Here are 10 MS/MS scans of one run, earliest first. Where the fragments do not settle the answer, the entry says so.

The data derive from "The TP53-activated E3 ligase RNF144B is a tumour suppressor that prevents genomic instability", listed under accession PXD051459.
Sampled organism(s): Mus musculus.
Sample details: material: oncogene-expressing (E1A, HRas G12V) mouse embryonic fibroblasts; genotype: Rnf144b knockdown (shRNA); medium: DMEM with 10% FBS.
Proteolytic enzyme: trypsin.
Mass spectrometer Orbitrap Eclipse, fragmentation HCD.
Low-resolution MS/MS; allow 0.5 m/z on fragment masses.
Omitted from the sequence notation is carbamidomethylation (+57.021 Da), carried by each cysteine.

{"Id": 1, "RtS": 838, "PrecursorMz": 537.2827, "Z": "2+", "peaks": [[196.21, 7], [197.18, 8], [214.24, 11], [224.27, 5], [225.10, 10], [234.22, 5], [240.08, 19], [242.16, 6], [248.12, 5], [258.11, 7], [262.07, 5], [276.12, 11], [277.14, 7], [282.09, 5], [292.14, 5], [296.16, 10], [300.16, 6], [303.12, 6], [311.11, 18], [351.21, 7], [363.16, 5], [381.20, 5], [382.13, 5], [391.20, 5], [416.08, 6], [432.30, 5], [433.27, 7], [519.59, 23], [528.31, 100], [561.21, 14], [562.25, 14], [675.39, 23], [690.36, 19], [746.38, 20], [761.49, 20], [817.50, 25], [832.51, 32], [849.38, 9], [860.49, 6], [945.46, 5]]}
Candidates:
#1 QQAALENATK (99%)
Formula: C44H76N14O17; Calculated monoisotopic mass: 1072.5513 Da; Precursor error: -0.4 ppm; Bond coverage: 7 of 9; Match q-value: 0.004; Observed mass: 1072.551 Da; Stretches of unproven order: N7-A8, T9-K10
Peak labels: b2-NH3 (240.08); y2 (248.12); a3 (300.16); b3-NH3 (311.11); b4-H2O (381.20); b4-NH3 (382.13); y4 (433.27); precursor-H2O++ (528.31); y5 (562.25); y6 (675.39); y7 (746.38); y8 (817.50); y9 (945.46)

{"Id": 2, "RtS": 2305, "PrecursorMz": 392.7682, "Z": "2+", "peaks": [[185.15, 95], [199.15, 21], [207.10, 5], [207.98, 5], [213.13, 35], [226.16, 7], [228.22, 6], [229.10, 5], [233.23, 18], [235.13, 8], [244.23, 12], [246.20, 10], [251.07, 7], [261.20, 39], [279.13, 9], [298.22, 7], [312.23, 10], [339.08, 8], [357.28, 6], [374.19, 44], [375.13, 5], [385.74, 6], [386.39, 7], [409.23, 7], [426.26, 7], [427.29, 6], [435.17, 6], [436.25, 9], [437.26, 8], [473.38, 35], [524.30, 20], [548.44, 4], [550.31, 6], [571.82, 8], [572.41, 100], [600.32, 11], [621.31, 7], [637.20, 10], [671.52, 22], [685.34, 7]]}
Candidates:
#1 LVVVLNK (80%)
#2 anything else (20%)
Observed mass: 783.522 Da
Peak labels: a2 (185.15); b2 (213.13); y2-NH3 (244.23); y2 (261.20); b3 (312.23); y3-NH3 (357.28); y3 (374.19); y3 isotope (375.13); y4 (473.38); b5 (524.30); y5 (572.41); b6-NH3 (621.31); y6 (671.52)

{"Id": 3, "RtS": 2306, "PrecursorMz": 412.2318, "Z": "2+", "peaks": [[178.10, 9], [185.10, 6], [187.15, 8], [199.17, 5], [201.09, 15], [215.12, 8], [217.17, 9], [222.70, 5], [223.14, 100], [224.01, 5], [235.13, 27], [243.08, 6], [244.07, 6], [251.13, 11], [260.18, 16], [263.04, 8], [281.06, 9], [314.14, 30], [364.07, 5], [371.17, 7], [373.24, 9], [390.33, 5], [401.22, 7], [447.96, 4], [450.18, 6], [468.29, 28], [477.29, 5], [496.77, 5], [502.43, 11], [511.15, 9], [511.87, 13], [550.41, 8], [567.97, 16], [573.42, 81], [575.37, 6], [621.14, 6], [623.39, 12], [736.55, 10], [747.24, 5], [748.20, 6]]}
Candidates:
#1 SYAELIK (85%)
#2 anything else (15%)
Formula: C38H62N8O12; Calculated monoisotopic mass: 822.4487 Da; Precursor error: +0.4 ppm; Bond coverage: 5 of 6; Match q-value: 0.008; Observed mass: 822.449 Da; Stretches of unproven order: I6-K7
Peak labels: a2 (223.14); b2 (251.13); y2 (260.18); y3 (373.24); y4 (502.43); y5 (573.42); y6 (736.55)

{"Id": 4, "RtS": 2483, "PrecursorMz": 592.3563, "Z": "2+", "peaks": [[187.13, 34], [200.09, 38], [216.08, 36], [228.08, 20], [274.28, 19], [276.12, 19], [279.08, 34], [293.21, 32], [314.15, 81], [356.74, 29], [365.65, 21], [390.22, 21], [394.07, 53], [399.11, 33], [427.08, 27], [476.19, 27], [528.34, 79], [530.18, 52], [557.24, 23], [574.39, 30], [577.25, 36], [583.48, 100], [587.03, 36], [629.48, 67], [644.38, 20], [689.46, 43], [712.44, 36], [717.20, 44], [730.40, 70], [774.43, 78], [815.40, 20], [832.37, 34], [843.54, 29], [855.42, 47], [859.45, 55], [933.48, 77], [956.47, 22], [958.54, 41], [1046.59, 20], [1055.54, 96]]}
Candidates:
#1 KPVEDIILTR (80%)
#2 anything else (20%)
Observed mass: 1182.698 Da
Peak labels: y2 (276.12); y6-H2O++ (356.74); y6++ (365.65); y9++ (528.34); precursor-H2O++ (583.48); y6 (730.40); y7 (859.45); y8 (958.54); y9 (1055.54)

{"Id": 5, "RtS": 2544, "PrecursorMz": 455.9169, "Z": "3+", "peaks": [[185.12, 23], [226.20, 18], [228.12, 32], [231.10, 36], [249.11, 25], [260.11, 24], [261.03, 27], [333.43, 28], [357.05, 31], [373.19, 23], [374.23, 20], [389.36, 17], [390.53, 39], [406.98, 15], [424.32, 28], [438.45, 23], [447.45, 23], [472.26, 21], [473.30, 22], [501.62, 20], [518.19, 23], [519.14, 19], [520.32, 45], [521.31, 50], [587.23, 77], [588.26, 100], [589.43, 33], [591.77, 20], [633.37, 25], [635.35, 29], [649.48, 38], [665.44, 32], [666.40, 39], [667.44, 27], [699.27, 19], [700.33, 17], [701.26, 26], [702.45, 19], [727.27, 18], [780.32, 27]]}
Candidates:
#1 RAPFDLFENKK isolated at M+1 (85%)
#2 anything else (15%)
Formula: C63H97N17O17; Calculated monoisotopic mass: 1363.7248 Da; Bond coverage: 6 of 10; Observed mass: 1364.729 Da (M+1 peak); Stretches of unproven order: R1-A2, P3-F4, N9-K11
Peak labels: b2 (228.12); y5++ (333.43); y3 (389.36); b7++ (424.32); y7++ (447.45); b4 (472.26); y4 (518.19); b5 (587.23); y5 (665.44)

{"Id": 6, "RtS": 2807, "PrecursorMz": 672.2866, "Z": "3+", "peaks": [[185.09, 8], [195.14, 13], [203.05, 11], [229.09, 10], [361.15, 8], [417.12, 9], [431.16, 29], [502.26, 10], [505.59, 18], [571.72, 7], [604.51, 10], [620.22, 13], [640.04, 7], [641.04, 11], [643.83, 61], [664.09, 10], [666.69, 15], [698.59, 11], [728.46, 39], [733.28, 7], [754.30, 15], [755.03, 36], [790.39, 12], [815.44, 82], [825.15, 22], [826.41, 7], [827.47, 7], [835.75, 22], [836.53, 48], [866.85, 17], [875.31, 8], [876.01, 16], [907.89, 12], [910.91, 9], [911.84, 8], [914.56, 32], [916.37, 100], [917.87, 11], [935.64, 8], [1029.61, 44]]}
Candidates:
#1 SPCYIDRDCDLDVACR (85%)
#2 anything else (15%)
Formula: C80H127N25O30S3; Calculated monoisotopic mass: 2013.8343 Da; Precursor error: +1.8 ppm; Bond coverage: 6 of 15; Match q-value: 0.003; Observed mass: 2013.838 Da; Stretches of unproven order: S1-P2, I5-D6, R7-D10, D12-R16
Peak labels: b2 (185.09); y5 (620.22); y10++ (640.04); b11++ (698.59); y6 (733.28); y12++ (754.30); y13++ (835.75); b7-NH3 (875.31); y14++ (916.37)

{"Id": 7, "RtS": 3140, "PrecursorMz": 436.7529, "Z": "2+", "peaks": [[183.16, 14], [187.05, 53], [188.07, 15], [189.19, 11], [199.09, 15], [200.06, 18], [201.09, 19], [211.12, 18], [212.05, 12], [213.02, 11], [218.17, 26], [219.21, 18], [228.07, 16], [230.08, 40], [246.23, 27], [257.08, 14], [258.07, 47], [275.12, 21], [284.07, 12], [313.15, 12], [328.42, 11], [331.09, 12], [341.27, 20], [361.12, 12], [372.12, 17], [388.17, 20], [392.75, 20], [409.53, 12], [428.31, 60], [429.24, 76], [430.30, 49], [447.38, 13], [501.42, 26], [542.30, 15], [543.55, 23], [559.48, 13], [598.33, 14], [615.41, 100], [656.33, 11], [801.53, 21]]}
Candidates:
#1 AWNLLQK (85%)
#2 anything else (15%)
Formula: C41H65N11O10; Calculated monoisotopic mass: 871.4916 Da; Precursor error: -0.4 ppm; Bond coverage: 5 of 6; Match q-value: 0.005; Observed mass: 871.491 Da; Stretches of unproven order: Q6-K7
Peak labels: a2 (230.08); y2-H2O (257.08); b2 (258.07); y2 (275.12); b3 (372.12); y3 (388.17); y4 (501.42); b5 (598.33); y5 (615.41); y6 (801.53)

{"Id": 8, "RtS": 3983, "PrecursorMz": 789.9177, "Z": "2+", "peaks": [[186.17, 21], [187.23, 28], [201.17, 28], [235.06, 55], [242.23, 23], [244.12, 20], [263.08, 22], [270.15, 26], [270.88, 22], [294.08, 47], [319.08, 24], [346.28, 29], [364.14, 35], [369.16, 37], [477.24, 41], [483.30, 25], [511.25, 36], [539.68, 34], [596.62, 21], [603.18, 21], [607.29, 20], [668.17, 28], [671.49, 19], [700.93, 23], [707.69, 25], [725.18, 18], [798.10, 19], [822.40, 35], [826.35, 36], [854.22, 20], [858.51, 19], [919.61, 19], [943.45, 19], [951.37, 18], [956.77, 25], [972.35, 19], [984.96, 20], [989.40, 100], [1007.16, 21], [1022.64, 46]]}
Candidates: no peptide assigned
Observed mass: 1577.821 Da

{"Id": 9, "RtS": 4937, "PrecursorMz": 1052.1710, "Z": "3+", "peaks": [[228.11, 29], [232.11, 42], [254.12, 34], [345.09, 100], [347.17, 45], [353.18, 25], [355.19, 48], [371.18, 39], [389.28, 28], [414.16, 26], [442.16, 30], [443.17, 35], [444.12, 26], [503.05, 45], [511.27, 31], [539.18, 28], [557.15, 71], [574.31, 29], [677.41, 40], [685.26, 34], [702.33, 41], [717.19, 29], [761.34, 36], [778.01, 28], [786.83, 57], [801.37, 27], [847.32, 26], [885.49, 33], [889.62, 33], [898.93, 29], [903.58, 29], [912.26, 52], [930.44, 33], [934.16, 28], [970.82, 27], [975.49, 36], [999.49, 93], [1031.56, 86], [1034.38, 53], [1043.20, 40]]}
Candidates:
#1 RSTPDPEESPQELTDLAQETEVQAENIK (90%)
Formula: C131H212N36O54; Calculated monoisotopic mass: 3153.4950 Da; Precursor error: -1.2 ppm; Bond coverage: 12 of 27; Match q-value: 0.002; Observed mass: 3153.491 Da; Stretches of unproven order: R1-T3, P6-E8, P10-E12, L13-A17, Q18-E19, A24-K28
Peak labels: b3 (345.09); a4 (414.16); b4 (442.16); b5-H2O (539.18); b5 (557.15); y5 (574.31); b12++ (677.41); y6 (702.33); y7 (801.37); b8 (912.26); y8 (930.44); b17++ (934.16); b9 (999.49); y9 (1031.56)

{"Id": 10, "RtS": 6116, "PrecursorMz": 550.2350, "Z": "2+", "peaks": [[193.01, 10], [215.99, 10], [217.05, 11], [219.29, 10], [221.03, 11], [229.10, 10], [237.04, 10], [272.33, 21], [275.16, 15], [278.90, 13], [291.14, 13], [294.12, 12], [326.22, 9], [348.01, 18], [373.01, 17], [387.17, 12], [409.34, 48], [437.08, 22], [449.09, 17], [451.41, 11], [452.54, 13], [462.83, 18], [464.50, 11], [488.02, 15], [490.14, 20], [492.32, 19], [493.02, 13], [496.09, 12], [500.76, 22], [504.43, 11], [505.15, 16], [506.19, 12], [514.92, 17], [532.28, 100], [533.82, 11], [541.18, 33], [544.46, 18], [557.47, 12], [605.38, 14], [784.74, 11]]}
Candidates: none found
Observed mass: 1098.455 Da